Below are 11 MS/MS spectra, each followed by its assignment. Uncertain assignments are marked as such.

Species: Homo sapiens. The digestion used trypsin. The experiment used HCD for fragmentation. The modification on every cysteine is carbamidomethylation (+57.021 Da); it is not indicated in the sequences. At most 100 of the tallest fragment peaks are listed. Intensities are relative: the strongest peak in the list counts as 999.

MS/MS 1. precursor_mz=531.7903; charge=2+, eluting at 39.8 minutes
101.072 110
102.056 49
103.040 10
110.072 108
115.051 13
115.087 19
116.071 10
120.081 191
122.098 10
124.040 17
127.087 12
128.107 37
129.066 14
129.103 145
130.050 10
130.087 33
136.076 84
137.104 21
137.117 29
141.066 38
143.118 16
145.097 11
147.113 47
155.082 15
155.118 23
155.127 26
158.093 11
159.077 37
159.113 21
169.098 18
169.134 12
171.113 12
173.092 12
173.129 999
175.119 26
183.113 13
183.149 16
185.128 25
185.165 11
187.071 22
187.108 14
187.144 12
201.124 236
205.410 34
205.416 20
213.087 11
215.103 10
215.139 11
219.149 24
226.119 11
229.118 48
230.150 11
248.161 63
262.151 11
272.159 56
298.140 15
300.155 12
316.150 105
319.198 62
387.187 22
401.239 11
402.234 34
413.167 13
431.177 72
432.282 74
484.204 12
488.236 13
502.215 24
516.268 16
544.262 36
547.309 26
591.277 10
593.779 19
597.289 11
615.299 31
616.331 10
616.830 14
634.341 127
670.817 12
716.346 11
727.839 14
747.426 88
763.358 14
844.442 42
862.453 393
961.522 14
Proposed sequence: TVDISDLATK
How sure: 0.99
Fragment matches:
ion	m/z
y(1)-H2O	129.103
y(1)-NH3	130.087
internal-AT-CO	145.097
y(1)	147.113
internal-AT-H2O	155.082
internal-AT	173.092
a(2)	173.129
b(2)-H2O	183.113
internal-LA	185.128
internal-VD-CO	187.108
b(2)	201.124
internal-VD	215.103
internal-DI	229.118
y(2)-H2O	230.150
y(2)	248.161
b(3)-H2O	298.140
internal-DLA	300.155
b(3)	316.150
y(3)	319.198
internal-SDLA	387.187
internal-DISD	431.177
y(4)	432.282
b(5)	516.268
y(5)	547.309
y(6)-H2O	616.331
y(6)	634.341
y(7)	747.426
y(8)-H2O	844.442
y(8)	862.453
y(9)	961.522

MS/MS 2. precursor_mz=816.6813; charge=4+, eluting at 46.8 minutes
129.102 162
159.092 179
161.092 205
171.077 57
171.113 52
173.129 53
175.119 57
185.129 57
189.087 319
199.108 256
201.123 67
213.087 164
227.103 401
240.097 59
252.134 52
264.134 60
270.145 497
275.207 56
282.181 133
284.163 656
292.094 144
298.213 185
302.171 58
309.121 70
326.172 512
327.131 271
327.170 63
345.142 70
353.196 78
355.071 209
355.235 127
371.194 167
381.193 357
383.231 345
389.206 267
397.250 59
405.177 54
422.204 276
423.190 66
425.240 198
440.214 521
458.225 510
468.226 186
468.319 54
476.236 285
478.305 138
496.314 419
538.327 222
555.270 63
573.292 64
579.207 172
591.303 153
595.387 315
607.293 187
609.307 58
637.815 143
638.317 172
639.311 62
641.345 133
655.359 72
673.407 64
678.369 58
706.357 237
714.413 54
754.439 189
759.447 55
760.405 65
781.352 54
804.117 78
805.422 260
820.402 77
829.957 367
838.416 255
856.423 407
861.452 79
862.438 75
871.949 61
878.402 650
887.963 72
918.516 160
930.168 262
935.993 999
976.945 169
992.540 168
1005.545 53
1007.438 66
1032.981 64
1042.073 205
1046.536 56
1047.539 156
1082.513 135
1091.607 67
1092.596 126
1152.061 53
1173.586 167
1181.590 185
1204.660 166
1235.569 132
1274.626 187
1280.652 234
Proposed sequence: TSLSSPPWPEVVLPDPVEETRHHAEVVKK
How sure: 0.90
Fragment matches:
ion	m/z
y(1)-H2O	129.102
immonium W	159.092
a(2)	161.092
b(2)-H2O	171.077
b(2)	189.087
y(2)	275.207
b(3)-H2O	284.163
b(3)	302.171
internal-PEV	326.172
b(4)-H2O	371.194
internal-PPW	381.193
b(4)	389.206
internal-PEVV	425.240
b(5)-H2O	458.225
internal-SPPW	468.226
b(5)	476.236
internal-PEVVL	538.327
b(6)	573.292
internal-PPWPE	607.293
internal-PWPEV	609.307
internal-PPWPEV	706.357
y(14)++	829.957
b(8)-H2O	838.416
b(8)	856.423
y(24)+++	930.168
y(16)++	935.993
y(17)++	992.540
y(18)++	1042.073
b(10)	1082.513
y(19)++	1091.607
b(11)	1181.590
y(21)++	1204.660
b(12)	1280.652

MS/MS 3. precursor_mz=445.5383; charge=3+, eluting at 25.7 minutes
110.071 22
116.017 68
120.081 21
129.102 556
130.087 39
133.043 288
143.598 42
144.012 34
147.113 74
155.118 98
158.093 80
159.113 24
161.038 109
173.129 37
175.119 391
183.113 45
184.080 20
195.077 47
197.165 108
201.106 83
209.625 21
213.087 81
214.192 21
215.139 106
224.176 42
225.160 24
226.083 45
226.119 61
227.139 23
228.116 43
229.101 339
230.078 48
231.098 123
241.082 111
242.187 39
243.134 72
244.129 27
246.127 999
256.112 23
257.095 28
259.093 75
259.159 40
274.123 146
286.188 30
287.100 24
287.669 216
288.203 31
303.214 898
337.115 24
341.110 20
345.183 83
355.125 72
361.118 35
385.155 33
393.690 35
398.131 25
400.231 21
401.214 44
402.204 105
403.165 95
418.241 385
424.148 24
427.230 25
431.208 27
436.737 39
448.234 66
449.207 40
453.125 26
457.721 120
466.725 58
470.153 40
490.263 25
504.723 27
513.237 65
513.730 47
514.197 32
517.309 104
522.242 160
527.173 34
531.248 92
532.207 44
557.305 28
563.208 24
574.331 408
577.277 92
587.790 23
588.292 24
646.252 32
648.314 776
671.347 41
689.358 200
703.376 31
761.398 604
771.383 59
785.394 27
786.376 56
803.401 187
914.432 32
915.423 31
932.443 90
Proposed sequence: CLEENN[Deamidated]GVDKR
How sure: 0.65
Other candidates: CIEENN[Deamidated]GVDKR (0.35)
Leucine and isoleucine cannot be told apart here.
Fragment matches under the best match:
ion	m/z
a(1)	133.043
y(2)-NH3++	143.598
y(1)-NH3	158.093
y(1)	175.119
y(3)++	209.625
internal-LE-CO	215.139
internal-NN[Deamidated]	230.078
internal-EE-CO	231.098
internal-EE-H2O	241.082
internal-LE	243.134
internal-DK	244.129
a(2)	246.127
b(2)-H2O	256.112
internal-EE	259.093
y(4)++	259.159
b(2)	274.123
y(2)-NH3	286.188
internal-NN[Deamidated]G	287.100
y(5)++	287.669
y(2)	303.214
y(6)++	345.183
b(3)-H2O	385.155
y(7)-NH3++	393.690
y(3)-H2O	400.231
y(3)-NH3	401.214
y(7)++	402.204
b(3)	403.165
y(3)	418.241
y(8)-H2O++	457.721
y(8)++	466.725
b(4)-H2O	514.197
y(4)	517.309
y(9)-H2O++	522.242
y(9)++	531.248
b(4)	532.207
y(5)-NH3	557.305
y(5)	574.331
y(10)++	587.790
y(10)++ iso1	588.292
b(5)	646.252
y(6)-H2O	671.347
y(6)	689.358
y(7)-H2O	785.394
y(7)-NH3	786.376
y(7)	803.401
y(8)-H2O	914.432
y(8)-NH3	915.423
y(8)	932.443

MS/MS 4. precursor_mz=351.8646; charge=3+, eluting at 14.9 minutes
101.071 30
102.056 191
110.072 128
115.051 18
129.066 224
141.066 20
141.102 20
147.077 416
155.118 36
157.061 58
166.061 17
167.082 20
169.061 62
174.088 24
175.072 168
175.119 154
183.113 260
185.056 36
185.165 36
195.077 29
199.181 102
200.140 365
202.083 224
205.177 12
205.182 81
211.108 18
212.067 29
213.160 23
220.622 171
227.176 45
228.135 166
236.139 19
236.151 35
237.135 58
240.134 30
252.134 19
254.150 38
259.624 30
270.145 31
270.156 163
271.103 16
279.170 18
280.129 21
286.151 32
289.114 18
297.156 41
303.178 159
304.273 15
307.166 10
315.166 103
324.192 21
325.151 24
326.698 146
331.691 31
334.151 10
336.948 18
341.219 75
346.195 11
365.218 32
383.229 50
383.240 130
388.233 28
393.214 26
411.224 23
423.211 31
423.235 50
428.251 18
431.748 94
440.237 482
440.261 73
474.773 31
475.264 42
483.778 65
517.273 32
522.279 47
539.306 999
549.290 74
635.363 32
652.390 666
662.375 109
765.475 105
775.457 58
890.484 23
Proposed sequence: SSNLIVHQR
How sure: 0.50
Other candidates: SSNLLVHQR (0.50)
Leucine and isoleucine cannot be told apart here.
Fragment matches under the best match:
ion	m/z
immonium Q	101.071
immonium H	110.072
a(2)	147.077
b(2)-H2O	157.061
internal-SN-CO	174.088
b(2)	175.072
y(1)	175.119
internal-IV-CO	185.165
internal-LI-CO	199.181
internal-NL-CO	200.140
internal-SN	202.083
internal-IV	213.160
y(3)++	220.622
internal-LI	227.176
internal-NL	228.135
internal-VH	237.135
y(4)++	270.156
b(3)-H2O	271.103
y(2)-NH3	286.151
b(3)	289.114
internal-SNL-H2O	297.156
y(2)	303.178
internal-SNL	315.166
y(5)++	326.698
internal-NLI	341.219
y(6)++	383.240
y(3)-NH3	423.211
internal-SNLI	428.251
y(7)-NH3++	431.748
y(3)	440.237
y(7)++	440.261
y(8)-H2O++	474.773
y(8)-NH3++	475.264
y(8)++	483.778
y(4)-NH3	522.279
y(4)	539.306
y(5)-NH3	635.363
y(5)	652.390
y(6)	765.475

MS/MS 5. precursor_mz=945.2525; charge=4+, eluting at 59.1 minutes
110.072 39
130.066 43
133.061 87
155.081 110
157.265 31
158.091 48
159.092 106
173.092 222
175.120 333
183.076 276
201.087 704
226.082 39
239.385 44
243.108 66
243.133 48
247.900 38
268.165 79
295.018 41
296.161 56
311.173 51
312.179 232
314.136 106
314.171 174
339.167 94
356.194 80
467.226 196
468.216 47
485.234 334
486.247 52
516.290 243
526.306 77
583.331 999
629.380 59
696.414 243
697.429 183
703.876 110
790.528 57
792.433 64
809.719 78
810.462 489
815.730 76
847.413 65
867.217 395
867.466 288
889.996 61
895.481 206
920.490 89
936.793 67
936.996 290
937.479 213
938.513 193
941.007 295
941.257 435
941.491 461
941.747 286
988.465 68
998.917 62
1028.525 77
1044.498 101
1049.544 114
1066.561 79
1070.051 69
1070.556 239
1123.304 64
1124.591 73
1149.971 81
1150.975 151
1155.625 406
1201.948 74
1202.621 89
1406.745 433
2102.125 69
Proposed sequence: EALPGSGQARFSVLLLHGIRFSSETWQNLGTLHR
How sure: 0.90
Fragment matches:
ion	m/z
immonium H	110.072
internal-PG	155.081
y(1)-NH3	158.091
immonium W	159.092
a(2)	173.092
y(1)	175.120
b(2)-H2O	183.076
b(2)	201.087
internal-QN	243.108
internal-LPG	268.165
b(3)-H2O	296.161
y(2)	312.179
b(3)	314.171
internal-QNL	356.194
y(4)	526.306
y(5)	583.331
y(6)	696.414
y(7)-H2O	792.433
y(7)	810.462
y(8)-H2O	920.490
y(8)	938.513
precursor-NH3++++	941.007
precursor-NH3++++ iso1	941.257
y(18)++	1070.051
y(9)	1124.591
y(31)+++	1155.625
b(33)+++	1201.948

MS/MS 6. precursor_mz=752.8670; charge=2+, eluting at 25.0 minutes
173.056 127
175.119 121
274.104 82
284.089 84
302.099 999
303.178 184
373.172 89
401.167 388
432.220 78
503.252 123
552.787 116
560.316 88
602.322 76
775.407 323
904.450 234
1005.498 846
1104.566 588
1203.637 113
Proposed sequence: N[Deamidated]GEVVTESQKEQR
How sure: 0.99
Fragment matches:
ion	m/z
b(2)	173.056
y(1)	175.119
a(3)	274.104
b(3)-H2O	284.089
b(3)	302.099
y(2)	303.178
a(4)	373.172
b(4)	401.167
y(3)	432.220
y(8)++	503.252
y(9)++	552.787
y(4)	560.316
y(10)++	602.322
y(6)	775.407
y(7)	904.450
y(8)	1005.498
y(9)	1104.566
y(10)	1203.637

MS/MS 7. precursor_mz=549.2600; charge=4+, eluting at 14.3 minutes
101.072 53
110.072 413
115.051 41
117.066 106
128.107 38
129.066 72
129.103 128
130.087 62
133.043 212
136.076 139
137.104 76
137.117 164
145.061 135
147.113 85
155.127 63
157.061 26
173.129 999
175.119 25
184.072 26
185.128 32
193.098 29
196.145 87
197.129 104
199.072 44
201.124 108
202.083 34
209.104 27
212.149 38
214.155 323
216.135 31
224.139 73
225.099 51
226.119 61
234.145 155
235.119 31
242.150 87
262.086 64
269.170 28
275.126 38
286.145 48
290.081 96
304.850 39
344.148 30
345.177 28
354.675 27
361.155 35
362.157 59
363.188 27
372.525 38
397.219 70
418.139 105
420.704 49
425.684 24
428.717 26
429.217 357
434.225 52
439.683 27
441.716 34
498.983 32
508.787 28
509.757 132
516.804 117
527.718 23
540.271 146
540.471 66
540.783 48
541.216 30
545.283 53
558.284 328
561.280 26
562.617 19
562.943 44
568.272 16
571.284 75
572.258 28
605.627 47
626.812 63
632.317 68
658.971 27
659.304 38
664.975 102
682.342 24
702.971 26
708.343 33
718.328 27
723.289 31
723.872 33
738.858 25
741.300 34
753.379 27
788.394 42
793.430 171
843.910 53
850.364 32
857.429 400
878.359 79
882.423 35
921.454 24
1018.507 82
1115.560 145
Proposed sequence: SLCEQ[Deamidated]VSHHPPAAAHHAESK
How sure: 0.70
Other candidates: SLCEQVSHHPPAAAHHAESK selected as M+1 (0.25)
The extra dalton could be deamidation or an isotope peak.
Fragment matches under the best match:
ion	m/z
immonium H	110.072
y(1)-H2O	129.103
y(1)-NH3	130.087
immonium C(cam)	133.043
y(1)	147.113
a(2)	173.129
b(2)	201.124
y(4)-NH3++	209.104
y(2)-H2O	216.135
y(2)	234.145
y(5)++	286.145
internal-SHH-H2O	344.148
y(3)-H2O	345.177
y(6)++	354.675
b(3)	361.155
internal-SHH	362.157
y(3)	363.188
y(11)+++	372.525
y(4)	434.225
y(10)++	509.757
internal-PPAAAH	545.283
y(11)++	558.284
y(5)	571.284
y(12)++	626.812
y(6)	708.343
y(14)++	738.858
y(15)++	788.394
y(16)-H2O++	843.910
y(9)	921.454
y(10)	1018.507
y(11)	1115.560

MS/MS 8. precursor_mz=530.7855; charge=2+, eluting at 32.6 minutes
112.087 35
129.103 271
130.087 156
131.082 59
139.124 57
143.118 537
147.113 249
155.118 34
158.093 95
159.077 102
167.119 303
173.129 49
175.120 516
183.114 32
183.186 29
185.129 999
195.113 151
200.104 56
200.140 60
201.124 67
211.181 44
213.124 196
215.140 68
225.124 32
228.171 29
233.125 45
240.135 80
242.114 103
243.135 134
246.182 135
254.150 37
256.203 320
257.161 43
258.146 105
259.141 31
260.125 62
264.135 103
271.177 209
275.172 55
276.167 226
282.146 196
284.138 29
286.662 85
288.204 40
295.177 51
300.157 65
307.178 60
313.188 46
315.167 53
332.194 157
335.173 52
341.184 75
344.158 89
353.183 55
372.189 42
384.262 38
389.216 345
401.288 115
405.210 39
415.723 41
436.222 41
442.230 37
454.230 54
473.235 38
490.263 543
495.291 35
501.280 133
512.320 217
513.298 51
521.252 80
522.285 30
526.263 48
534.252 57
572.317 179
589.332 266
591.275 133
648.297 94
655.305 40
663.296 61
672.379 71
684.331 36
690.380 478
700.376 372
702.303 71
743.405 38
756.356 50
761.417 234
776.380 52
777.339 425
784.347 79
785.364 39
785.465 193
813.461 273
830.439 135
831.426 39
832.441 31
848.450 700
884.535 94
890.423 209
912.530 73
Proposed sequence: [Acetyl]-GLSATVTGGQK
How sure: 0.99
Fragment matches:
ion	m/z
y(1)-H2O	129.103
y(1)-NH3	130.087
internal-SA-CO	131.082
y(1)	147.113
internal-SA	159.077
internal-LS-CO	173.129
internal-LS-H2O	183.114
a(2)	185.129
b(2)-H2O	195.113
internal-LS	201.124
b(2)	213.124
internal-SAT-H2O	242.114
y(2)-H2O	257.161
y(2)-NH3	258.146
internal-SAT	260.125
y(2)	275.172
b(3)-H2O	282.146
b(3)	300.157
y(3)-NH3	315.167
y(3)	332.194
internal-TGGQ	344.158
b(4)-H2O	353.183
y(4)-NH3	372.189
y(4)	389.216
y(9)-H2O++	415.723
b(5)-H2O	454.230
y(5)-NH3	473.235
y(5)	490.263
y(6)	589.332
y(7)	690.380
y(8)-H2O	743.405
y(8)	761.417
y(9)-H2O	830.439
y(9)-NH3	831.426
y(9)	848.450

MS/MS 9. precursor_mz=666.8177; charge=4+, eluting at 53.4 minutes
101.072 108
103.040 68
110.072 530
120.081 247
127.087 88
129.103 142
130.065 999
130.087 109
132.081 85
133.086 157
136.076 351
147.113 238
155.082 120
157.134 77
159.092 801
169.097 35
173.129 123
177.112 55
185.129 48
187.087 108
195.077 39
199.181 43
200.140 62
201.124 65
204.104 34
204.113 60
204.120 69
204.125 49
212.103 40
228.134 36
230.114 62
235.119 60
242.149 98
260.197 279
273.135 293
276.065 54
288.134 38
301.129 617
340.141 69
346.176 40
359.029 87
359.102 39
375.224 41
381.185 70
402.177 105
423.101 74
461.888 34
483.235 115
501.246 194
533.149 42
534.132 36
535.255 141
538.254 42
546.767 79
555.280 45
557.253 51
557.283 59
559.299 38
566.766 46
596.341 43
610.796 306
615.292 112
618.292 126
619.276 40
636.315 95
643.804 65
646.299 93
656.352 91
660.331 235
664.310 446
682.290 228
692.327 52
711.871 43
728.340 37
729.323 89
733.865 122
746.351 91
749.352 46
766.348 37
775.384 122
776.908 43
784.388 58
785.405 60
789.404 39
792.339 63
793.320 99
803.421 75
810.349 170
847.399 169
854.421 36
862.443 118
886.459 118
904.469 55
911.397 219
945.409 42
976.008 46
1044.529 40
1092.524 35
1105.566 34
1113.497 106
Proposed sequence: HYTVYPPPHQVFTWTQM[Oxidation]CDIK
How sure: 0.99
Fragment matches:
ion	m/z
immonium Q	101.072
immonium H	110.072
immonium F	120.081
y(1)-H2O	129.103
y(1)-NH3	130.087
immonium Y	136.076
y(1)	147.113
immonium W	159.092
internal-TV-CO	173.129
internal-QV-CO	200.140
internal-TV	201.124
internal-TQ-H2O	212.103
internal-QV	228.134
internal-TQ	230.114
internal-PH	235.119
y(2)	260.197
a(2)	273.135
internal-CD	276.065
internal-TW	288.134
b(2)	301.129
y(3)	375.224
b(6)++	381.185
b(3)	402.177
internal-M[Oxidation]CD	423.101
b(4)-H2O	483.235
b(4)	501.246
y(4)	535.255
b(9)++	546.767
internal-PPPHQ	557.283
internal-PPHQV	559.299
b(10)++	610.796
y(5)-CH4SO	618.292
a(5)	636.315
b(5)-H2O	646.299
internal-PPPHQV	656.352
b(11)++	660.331
b(5)	664.310
y(5)	682.290
b(12)++	733.865
y(6)-CH4SO	746.351
b(13)-H2O++	775.384
b(13)++	784.388
y(6)-H2O	792.339
y(6)-NH3	793.320
y(6)	810.349
y(7)-CH4SO	847.399
y(7)	911.397
b(9)	1092.524

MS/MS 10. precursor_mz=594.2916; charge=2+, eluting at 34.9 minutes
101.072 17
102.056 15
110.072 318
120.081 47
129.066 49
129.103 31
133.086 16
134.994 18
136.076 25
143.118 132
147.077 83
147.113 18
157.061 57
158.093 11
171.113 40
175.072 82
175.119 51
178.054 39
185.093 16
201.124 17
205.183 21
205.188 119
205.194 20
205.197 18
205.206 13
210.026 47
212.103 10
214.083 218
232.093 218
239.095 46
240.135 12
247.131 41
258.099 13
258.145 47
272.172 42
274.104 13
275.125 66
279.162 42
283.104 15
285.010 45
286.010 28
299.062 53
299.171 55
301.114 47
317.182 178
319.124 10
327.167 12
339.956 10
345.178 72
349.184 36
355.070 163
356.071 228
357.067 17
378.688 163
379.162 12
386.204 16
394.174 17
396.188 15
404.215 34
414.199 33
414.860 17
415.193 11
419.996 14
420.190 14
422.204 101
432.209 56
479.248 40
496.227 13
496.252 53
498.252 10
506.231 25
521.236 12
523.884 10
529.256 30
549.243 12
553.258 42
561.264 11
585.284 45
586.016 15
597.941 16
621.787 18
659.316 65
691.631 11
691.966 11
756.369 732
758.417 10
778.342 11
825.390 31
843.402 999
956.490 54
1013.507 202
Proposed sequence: SSGISPYFSSR
How sure: 0.99
Fragment matches:
ion	m/z
immonium F	120.081
immonium Y	136.076
internal-GI-CO	143.118
a(2)	147.077
b(2)-H2O	157.061
y(1)-NH3	158.093
internal-GI	171.113
b(2)	175.072
y(1)	175.119
internal-SP	185.093
internal-IS	201.124
b(3)-H2O	214.083
b(3)	232.093
internal-SGI-H2O	240.135
internal-SGI	258.145
a(4)	317.182
b(4)-H2O	327.167
b(4)	345.178
y(3)	349.184
y(6)++	378.688
a(5)	404.215
b(5)-H2O	414.199
y(7)++	422.204
b(5)	432.209
y(4)	496.252
y(9)-H2O++	498.252
precursor-H2O++	585.284
y(5)	659.316
y(6)	756.369
y(7)-H2O	825.390
y(7)	843.402
y(8)	956.490
y(9)	1013.507

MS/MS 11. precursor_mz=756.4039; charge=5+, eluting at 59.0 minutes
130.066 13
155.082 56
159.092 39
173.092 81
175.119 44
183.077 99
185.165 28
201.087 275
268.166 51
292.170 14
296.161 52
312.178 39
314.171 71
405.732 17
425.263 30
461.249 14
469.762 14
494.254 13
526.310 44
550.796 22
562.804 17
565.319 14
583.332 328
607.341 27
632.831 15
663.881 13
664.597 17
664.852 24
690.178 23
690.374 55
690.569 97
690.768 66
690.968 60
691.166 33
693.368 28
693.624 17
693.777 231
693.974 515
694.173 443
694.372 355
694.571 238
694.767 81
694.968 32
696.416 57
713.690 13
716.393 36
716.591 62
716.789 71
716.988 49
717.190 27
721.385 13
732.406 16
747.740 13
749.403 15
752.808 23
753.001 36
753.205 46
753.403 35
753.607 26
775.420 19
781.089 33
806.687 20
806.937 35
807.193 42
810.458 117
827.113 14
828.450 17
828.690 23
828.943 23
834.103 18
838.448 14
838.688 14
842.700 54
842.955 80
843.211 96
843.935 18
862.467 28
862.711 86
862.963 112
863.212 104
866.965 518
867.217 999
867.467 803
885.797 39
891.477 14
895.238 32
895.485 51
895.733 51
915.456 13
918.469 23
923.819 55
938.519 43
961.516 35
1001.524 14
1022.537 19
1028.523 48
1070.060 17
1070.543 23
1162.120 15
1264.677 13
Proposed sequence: EALPGSGQARFSVLLLHGIRFSSETWQNLGTLHR
How sure: 0.90
Fragment matches:
ion	m/z
immonium W	159.092
a(2)	173.092
y(1)	175.119
b(2)-H2O	183.077
b(2)	201.087
y(5)++	292.170
b(3)-H2O	296.161
y(2)	312.178
b(3)	314.171
y(7)++	405.732
y(3)	425.263
y(8)-NH3++	461.249
y(8)++	469.762
y(4)	526.310
y(9)++	562.804
y(5)-H2O	565.319
y(5)	583.332
y(31)^5	693.777
y(31)^5 iso1	693.974
y(31)^5 iso2	694.173
y(31)^5 iso3	694.372
y(6)	696.416
y(32)^5	716.393
y(32)^5 iso1	716.591
y(32)^5 iso2	716.789
y(32)^5 iso3	716.988
precursor-H2O^5	752.808
precursor-NH3^5	753.001
precursor-NH3^5 iso1	753.205
precursor-NH3^5 iso2	753.403
precursor-NH3^5 iso3	753.607
y(7)	810.458
y(8)	938.519
y(17)++	1001.524